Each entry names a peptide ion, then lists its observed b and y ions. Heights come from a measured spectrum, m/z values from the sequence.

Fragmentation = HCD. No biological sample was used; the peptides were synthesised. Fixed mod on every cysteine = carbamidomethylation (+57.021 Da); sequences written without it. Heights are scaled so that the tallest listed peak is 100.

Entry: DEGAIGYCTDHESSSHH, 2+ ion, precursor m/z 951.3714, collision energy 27
m/z 156.0768 h 77.0 annotation y1
m/z 245.0768 h 9.0 annotation b2
m/z 302.0983 h 57.0 annotation b3
m/z 373.1354 h 100.0 annotation b4
m/z 380.1677 h 8.0 annotation y3
m/z 467.1997 h 7.0 annotation y4
m/z 486.2195 h 18.0 annotation b5
m/z 543.2409 h 7.0 annotation b6
m/z 554.2318 h 19.0 annotation y5
m/z 680.2546 h 13.0 annotation y11^2+
m/z 683.2744 h 15.0 annotation y6
m/z 706.3043 h 6.0 annotation b7
m/z 708.7653 h 66.0 annotation y12^2+
m/z 765.3073 h 59.0 annotation y13^2+
m/z 800.8259 h 16.0 annotation y14^2+
m/z 820.3333 h 34.0 annotation y7
m/z 829.3366 h 41.0 annotation y15^2+
m/z 873.8367 h 25.0 annotation b16^2+
m/z 893.8579 h 26.0 annotation y16^2+
m/z 935.3602 h 11.0 annotation y8
m/z 1036.4078 h 17.0 annotation y9
m/z 1196.4385 h 32.0 annotation y10
m/z 1348.5110 h 14.0 annotation b12
m/z 1416.5233 h 34.0 annotation y12

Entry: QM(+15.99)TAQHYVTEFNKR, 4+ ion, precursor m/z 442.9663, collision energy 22
m/z 282.6663 h 15.0 annotation y4^2+
m/z 357.1554 h 5.0 annotation b6^2+
m/z 397.7114 h 7.5 annotation y6^2+
m/z 398.5403 h 15.0 annotation y9^3+
m/z 417.2568 h 5.0 annotation y3
m/z 441.2264 h 12.5 annotation y10^3+
m/z 447.2456 h 15.0 annotation y7^2+
m/z 464.9055 h 80.0 annotation y11^3+
m/z 498.5880 h 100.0 annotation y12^3+
m/z 528.7773 h 20.0 annotation y8^2+
m/z 547.5999 h 5.0 annotation y13^3+
m/z 564.3253 h 2.5 annotation y4
m/z 597.3067 h 12.5 annotation y9^2+
m/z 661.3360 h 2.5 annotation y10^2+
m/z 696.8546 h 2.5 annotation y11^2+

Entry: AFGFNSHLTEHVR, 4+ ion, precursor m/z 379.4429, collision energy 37
m/z 175.1190 h 58.0 annotation y1
m/z 206.1268 h 10.0 annotation y3^2+
m/z 219.1128 h 8.0 annotation b2
m/z 274.1874 h 26.0 annotation y2
m/z 297.8314 h 2.0 annotation y7^3+
m/z 321.1719 h 3.0 annotation y5^2+
m/z 377.7140 h 2.0 annotation y6^2+
m/z 411.2463 h 50.0 annotation y3
m/z 446.2434 h 20.0 annotation y7^2+
m/z 489.7594 h 5.0 annotation y8^2+
m/z 540.2889 h 24.0 annotation y4
m/z 546.7809 h 4.0 annotation y9^2+
m/z 641.3365 h 100.0 annotation y5
m/z 754.4206 h 91.0 annotation y6
m/z 891.4796 h 13.0 annotation y7
m/z 978.5115 h 5.0 annotation y8
m/z 1092.5544 h 2.0 annotation y9

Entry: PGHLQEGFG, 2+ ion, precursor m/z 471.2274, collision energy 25
m/z 223.1077 h 42.0 annotation y2
m/z 267.1452 h 4.0 annotation b5^2+
m/z 280.1292 h 9.0 annotation y3
m/z 292.1404 h 18.0 annotation b3
m/z 331.6665 h 11.0 annotation b6^2+
m/z 360.1772 h 62.0 annotation b7^2+
m/z 405.2245 h 24.0 annotation b4
m/z 409.1718 h 11.0 annotation y4
m/z 433.7114 h 21.0 annotation b8^2+
m/z 533.2831 h 26.0 annotation b5
m/z 537.2303 h 9.0 annotation y5
m/z 650.3144 h 3.0 annotation y6
m/z 662.3256 h 26.0 annotation b6
m/z 719.3471 h 100.0 annotation b7
m/z 866.4155 h 4.0 annotation b8

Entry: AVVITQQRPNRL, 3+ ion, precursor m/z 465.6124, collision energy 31
m/z 132.1019 h 3.0 annotation y1
m/z 171.1128 h 15.0 annotation b2
m/z 270.1812 h 3.0 annotation b3
m/z 456.2621 h 2.0 annotation y7^2+
m/z 499.2987 h 2.0 annotation y4
m/z 506.7859 h 33.0 annotation y8^2+
m/z 563.3280 h 45.0 annotation y9^2+
m/z 612.8622 h 100.0 annotation y10^2+
m/z 662.3964 h 3.0 annotation y11^2+

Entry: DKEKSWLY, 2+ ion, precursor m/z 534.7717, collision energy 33
m/z 182.0812 h 100.0 annotation y1
m/z 244.1292 h 13.0 annotation b2
m/z 295.1652 h 25.0 annotation y2
m/z 373.1718 h 15.0 annotation b3
m/z 387.6927 h 9.0 annotation b6^2+
m/z 444.2347 h 19.0 annotation b7^2+
m/z 477.2582 h 12.0 annotation y7^2+
m/z 481.2445 h 2.0 annotation y3
m/z 501.2667 h 13.0 annotation b4
m/z 588.2988 h 5.0 annotation b5
m/z 696.3715 h 24.0 annotation y5
m/z 774.3781 h 23.0 annotation b6
m/z 825.4141 h 22.0 annotation y6
m/z 887.4622 h 26.0 annotation b7

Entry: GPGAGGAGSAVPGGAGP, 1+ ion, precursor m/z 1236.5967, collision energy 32
m/z 155.0815 h 2.0 annotation b2
m/z 173.0921 h 3.0 annotation y2
m/z 212.1030 h 7.0 annotation b3
m/z 244.1292 h 2.0 annotation y3
m/z 283.1401 h 28.0 annotation b4
m/z 301.1506 h 4.0 annotation y4
m/z 340.1616 h 30.0 annotation b5
m/z 358.1721 h 3.0 annotation y5
m/z 397.1830 h 9.0 annotation b6
m/z 455.2249 h 100.0 annotation y6
m/z 468.2201 h 13.0 annotation b7
m/z 525.2416 h 5.0 annotation b8
m/z 554.2933 h 12.0 annotation y7
m/z 612.2736 h 8.0 annotation b9
m/z 683.3107 h 22.0 annotation b10
m/z 782.3792 h 40.0 annotation b11
m/z 879.4319 h 2.0 annotation b12
m/z 936.4534 h 2.0 annotation b13
m/z 993.4749 h 2.0 annotation b14
m/z 1064.5120 h 6.0 annotation b15
m/z 1121.5334 h 3.0 annotation b16

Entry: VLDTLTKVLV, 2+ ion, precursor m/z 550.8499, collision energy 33
m/z 118.0863 h 28.0 annotation y1
m/z 213.1598 h 100.0 annotation b2
m/z 231.1703 h 32.3 annotation y2
m/z 328.1867 h 33.3 annotation b3
m/z 330.2387 h 3.2 annotation y3
m/z 386.2342 h 3.2 annotation b7^2+
m/z 429.2344 h 22.6 annotation b4
m/z 435.7684 h 5.4 annotation b8^2+
m/z 458.3337 h 31.2 annotation y4
m/z 492.3104 h 4.3 annotation b9^2+
m/z 542.3184 h 15.1 annotation b5
m/z 559.3813 h 43.0 annotation y5
m/z 643.3661 h 14.0 annotation b6
m/z 771.4611 h 95.7 annotation b7
m/z 773.5131 h 21.5 annotation y7
m/z 870.5295 h 79.6 annotation b8
m/z 888.5400 h 54.8 annotation y8
m/z 983.6136 h 14.0 annotation b9
m/z 1001.6241 h 10.8 annotation y9

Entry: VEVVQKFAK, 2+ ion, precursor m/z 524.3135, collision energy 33
m/z 147.1128 h 64.0 annotation y1
m/z 218.1499 h 66.0 annotation y2
m/z 229.1183 h 100.0 annotation b2
m/z 328.1867 h 18.0 annotation b3
m/z 360.7238 h 7.0 annotation y6^2+
m/z 365.2183 h 27.0 annotation y3
m/z 410.2580 h 19.0 annotation y7^2+
m/z 427.2551 h 3.0 annotation b4
m/z 474.7793 h 14.0 annotation y8^2+
m/z 493.3133 h 18.0 annotation y4
m/z 621.3719 h 31.0 annotation y5
m/z 720.4403 h 54.0 annotation y6
m/z 819.5087 h 67.0 annotation y7
m/z 948.5513 h 24.0 annotation y8

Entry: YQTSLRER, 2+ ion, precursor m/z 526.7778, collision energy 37
m/z 175.1190 h 100.0 annotation y1
m/z 287.1770 h 3.1 annotation y4^2+
m/z 292.1292 h 67.7 annotation b2
m/z 304.1616 h 20.0 annotation y2
m/z 330.6930 h 12.3 annotation y5^2+
m/z 381.2169 h 16.9 annotation y6^2+
m/z 393.1768 h 7.7 annotation b3
m/z 445.2462 h 52.3 annotation y7^2+
m/z 460.2627 h 6.2 annotation y3
m/z 573.3467 h 4.6 annotation y4
m/z 660.3787 h 16.9 annotation y5
m/z 749.3940 h 18.5 annotation b6
m/z 761.4265 h 56.9 annotation y6
m/z 878.4366 h 24.6 annotation b7
m/z 889.4850 h 9.2 annotation y7

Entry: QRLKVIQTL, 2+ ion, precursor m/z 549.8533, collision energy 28
m/z 132.1019 h 18.9 annotation y1
m/z 233.1496 h 64.2 annotation y2
m/z 285.1670 h 9.4 annotation b2
m/z 361.2082 h 26.4 annotation y3
m/z 369.7529 h 7.6 annotation b6^2+
m/z 398.2510 h 7.6 annotation b3
m/z 433.7822 h 52.8 annotation b7^2+
m/z 474.2922 h 7.6 annotation y4
m/z 484.3060 h 64.2 annotation b8^2+
m/z 526.3460 h 22.6 annotation b4
m/z 625.4144 h 56.6 annotation b5
m/z 701.4556 h 5.7 annotation y6
m/z 738.4985 h 100.0 annotation b6
m/z 814.5397 h 7.6 annotation y7
m/z 866.5571 h 73.6 annotation b7

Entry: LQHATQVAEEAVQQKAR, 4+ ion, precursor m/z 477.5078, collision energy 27
m/z 175.1190 h 4.5 annotation y1
m/z 246.1561 h 4.5 annotation y2
m/z 276.1505 h 2.2 annotation b5^2+
m/z 315.6877 h 6.7 annotation y5^2+
m/z 340.1797 h 12.4 annotation b6^2+
m/z 365.2219 h 5.6 annotation y6^2+
m/z 374.2510 h 7.9 annotation y3
m/z 377.2035 h 3.4 annotation y10^3+
m/z 379.2088 h 2.2 annotation b3
m/z 389.7140 h 6.7 annotation b7^2+
m/z 400.7405 h 23.6 annotation y7^2+
m/z 410.2263 h 4.5 annotation y11^3+
m/z 425.2325 h 2.2 annotation b8^2+
m/z 450.2459 h 5.6 annotation b4
m/z 465.2618 h 37.1 annotation y8^2+
m/z 502.3096 h 12.4 annotation y4
m/z 529.7831 h 54.0 annotation y9^2+
m/z 551.2936 h 7.9 annotation b5
m/z 554.2751 h 2.2 annotation b10^2+
m/z 555.9604 h 2.2 annotation y15^3+
m/z 565.3016 h 100.0 annotation y10^2+
m/z 578.3041 h 1.1 annotation b16^3+
m/z 589.7936 h 1.1 annotation b11^2+
m/z 614.8359 h 24.7 annotation y11^2+
m/z 630.3682 h 22.5 annotation y5
m/z 679.3522 h 33.7 annotation b6
m/z 729.4366 h 10.1 annotation y6
m/z 778.4206 h 11.2 annotation b7
m/z 800.4737 h 10.1 annotation y7
m/z 849.4577 h 3.4 annotation b8
m/z 929.5163 h 5.6 annotation y8
m/z 1058.5588 h 1.1 annotation y9

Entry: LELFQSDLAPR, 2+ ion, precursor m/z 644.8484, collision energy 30
m/z 175.1190 h 2.0 annotation y1
m/z 243.1339 h 100.0 annotation b2
m/z 272.1717 h 21.0 annotation y2
m/z 343.2088 h 14.0 annotation y3
m/z 356.2180 h 30.0 annotation b3
m/z 393.7089 h 3.0 annotation y7^2+
m/z 456.2929 h 22.0 annotation y4
m/z 467.2431 h 4.0 annotation y8^2+
m/z 503.2864 h 3.0 annotation b4
m/z 523.7851 h 3.0 annotation y9^2+
m/z 571.3198 h 13.0 annotation y5
m/z 588.3064 h 1.0 annotation y10^2+
m/z 631.3450 h 2.0 annotation b5
m/z 658.3519 h 56.0 annotation y6
m/z 786.4105 h 64.0 annotation y7
m/z 933.4789 h 59.0 annotation y8
m/z 1046.5629 h 42.0 annotation y9
m/z 1175.6055 h 6.0 annotation y10

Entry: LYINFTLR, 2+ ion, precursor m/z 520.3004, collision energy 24
m/z 175.1190 h 3.0 annotation y1
m/z 277.1547 h 55.0 annotation b2
m/z 288.2030 h 2.0 annotation y2
m/z 382.2267 h 9.0 annotation y6^2+
m/z 389.2507 h 8.0 annotation y3
m/z 390.2387 h 4.0 annotation b3
m/z 463.7584 h 4.0 annotation y7^2+
m/z 504.2816 h 2.0 annotation b4
m/z 536.3191 h 12.0 annotation y4
m/z 650.3621 h 51.0 annotation y5
m/z 763.4461 h 100.0 annotation y6
m/z 926.5094 h 18.0 annotation y7